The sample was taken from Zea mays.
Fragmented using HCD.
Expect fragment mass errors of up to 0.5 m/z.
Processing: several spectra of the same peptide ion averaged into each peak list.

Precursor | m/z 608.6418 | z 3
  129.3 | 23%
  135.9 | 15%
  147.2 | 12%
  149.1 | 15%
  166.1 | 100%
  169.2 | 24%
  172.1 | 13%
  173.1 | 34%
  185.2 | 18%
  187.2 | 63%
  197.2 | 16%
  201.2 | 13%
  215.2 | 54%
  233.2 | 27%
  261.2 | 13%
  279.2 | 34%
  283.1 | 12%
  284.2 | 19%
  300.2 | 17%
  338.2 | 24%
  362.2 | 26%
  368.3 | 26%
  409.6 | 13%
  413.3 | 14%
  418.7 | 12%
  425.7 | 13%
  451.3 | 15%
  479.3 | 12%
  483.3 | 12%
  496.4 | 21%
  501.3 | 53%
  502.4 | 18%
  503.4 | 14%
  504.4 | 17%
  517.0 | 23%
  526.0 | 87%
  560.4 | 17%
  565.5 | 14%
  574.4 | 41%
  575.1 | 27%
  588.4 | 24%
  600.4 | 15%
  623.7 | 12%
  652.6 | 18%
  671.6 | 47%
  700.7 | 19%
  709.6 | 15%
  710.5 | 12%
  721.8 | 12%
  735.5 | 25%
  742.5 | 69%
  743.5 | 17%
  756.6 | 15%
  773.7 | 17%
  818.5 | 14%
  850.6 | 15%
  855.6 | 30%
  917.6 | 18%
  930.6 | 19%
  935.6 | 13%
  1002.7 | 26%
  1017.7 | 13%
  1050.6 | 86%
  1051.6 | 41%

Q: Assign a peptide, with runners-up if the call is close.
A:
1. SLHLHFTVDPVGNQLM(ox) | confident

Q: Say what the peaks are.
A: y1 166.1, y2 279.2, b2 201.2, b3 338.2, b4 451.3, b5 588.4, b6 735.5, b6^2 368.3, b8 935.6, b9 1050.6, b9^2 526.0, b10^2 574.4, b12^2 652.6, b13^2 709.6, b14^2 773.7, y2-H2O 261.2, b7-H2O 818.5, b8-H2O 917.6, b9-H2O^2 517.0, b10-H2O^2 565.5, a2 173.1, b9 iso1 1051.6

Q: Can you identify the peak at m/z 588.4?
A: mz=588.4; ion=b5; description=the first 5 residues (SLHLH), charge 1+